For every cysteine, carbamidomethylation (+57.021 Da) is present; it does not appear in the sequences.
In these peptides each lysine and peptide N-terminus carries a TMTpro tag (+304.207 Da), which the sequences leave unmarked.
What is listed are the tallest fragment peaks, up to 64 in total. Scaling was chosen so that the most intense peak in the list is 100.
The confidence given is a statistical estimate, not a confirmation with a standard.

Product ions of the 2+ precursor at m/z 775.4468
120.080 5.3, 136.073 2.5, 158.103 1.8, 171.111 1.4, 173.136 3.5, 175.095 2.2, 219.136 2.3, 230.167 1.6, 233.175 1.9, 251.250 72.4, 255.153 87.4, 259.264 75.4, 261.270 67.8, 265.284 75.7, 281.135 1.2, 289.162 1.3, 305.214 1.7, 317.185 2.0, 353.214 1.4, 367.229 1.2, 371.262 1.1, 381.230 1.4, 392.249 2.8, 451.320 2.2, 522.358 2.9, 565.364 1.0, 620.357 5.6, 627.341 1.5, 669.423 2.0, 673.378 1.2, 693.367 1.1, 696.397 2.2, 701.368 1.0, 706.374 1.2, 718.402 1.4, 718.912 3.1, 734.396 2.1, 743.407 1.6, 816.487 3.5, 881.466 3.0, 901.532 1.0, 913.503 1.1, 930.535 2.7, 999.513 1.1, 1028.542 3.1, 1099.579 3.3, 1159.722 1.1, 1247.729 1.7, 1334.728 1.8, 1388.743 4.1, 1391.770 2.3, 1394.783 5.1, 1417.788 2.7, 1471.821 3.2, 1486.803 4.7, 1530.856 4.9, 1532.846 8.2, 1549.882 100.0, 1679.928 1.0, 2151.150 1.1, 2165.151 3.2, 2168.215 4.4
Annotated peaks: {"120.080": "Imm-F", "305.214": "cleaved tag", "392.249": "b1", "451.320": "y1", "522.358": "y2", "620.357": "b3", "669.423": "y3", "734.396": "b4", "816.487": "y4", "881.466": "b5", "913.503": "y5-NH3", "930.535": "y5", "1028.542": "b6", "1099.579": "b7", "1549.882": "precursor"}
Rank 1: SLDNFFAK
Match probability: 90%
PTMs: only the fixed ones | Formula: C60[13C]14H114N12[15N]4O19 | Theoretical neutral mass: 1548.8797 Da | Bond coverage: 6 of 7 | Protein match: Protein CDV3 homolog isoform X5 (Cdv3, A0A9J7G167) | Taxon: Cricetulus griseus | Neutral mass: 1548.879 Da | Stretches of unproven order: L2-D3

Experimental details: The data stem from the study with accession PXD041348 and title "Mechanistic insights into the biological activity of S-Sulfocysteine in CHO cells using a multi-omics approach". In terms of species, the sample is from Cricetulus griseus. Conditions of this sample: run type: fraction series; strain: CHO-K1 GS; material: cells; extract: tryptic peptides, high pH reversed-phase fraction; fraction: fraction 4. enzyme=trypsin. Instrument for these spectra: timsTOF Pro.